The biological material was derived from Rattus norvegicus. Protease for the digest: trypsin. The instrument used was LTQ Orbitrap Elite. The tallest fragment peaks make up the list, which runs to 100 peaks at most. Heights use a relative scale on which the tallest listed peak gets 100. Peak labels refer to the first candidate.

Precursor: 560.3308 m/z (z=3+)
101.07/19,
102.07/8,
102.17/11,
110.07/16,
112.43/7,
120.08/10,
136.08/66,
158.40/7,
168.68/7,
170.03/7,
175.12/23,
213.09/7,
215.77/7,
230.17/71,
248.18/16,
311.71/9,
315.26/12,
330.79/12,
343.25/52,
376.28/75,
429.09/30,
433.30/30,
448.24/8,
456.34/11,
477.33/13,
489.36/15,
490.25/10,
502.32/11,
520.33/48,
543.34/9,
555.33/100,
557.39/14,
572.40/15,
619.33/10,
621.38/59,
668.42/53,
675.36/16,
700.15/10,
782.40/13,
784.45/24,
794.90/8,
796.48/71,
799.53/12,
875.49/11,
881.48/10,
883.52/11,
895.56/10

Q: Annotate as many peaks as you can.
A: [(376.28, "y1+"), (433.30, "y2+"), (520.33, "y3+"), (621.38, "y4+"), (883.52, "y6+"), (343.25, "b1+"), (555.33, "b3+"), (668.42, "b4+"), (796.48, "b5+"), (502.32, "y3-H2O+"), (315.26, "a1+"), (213.09, "internal-PD"), (101.07, "immonium Q"), (136.08, "immonium Y"), (230.17, "tag ion")]

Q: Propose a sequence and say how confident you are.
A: (+229.16)-LPDLQVYTSGK(+229.16) [0.99]

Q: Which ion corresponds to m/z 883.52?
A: Identity of m/z 883.52: y6+ - the last 6 residues (VYTSGK), charge 1+.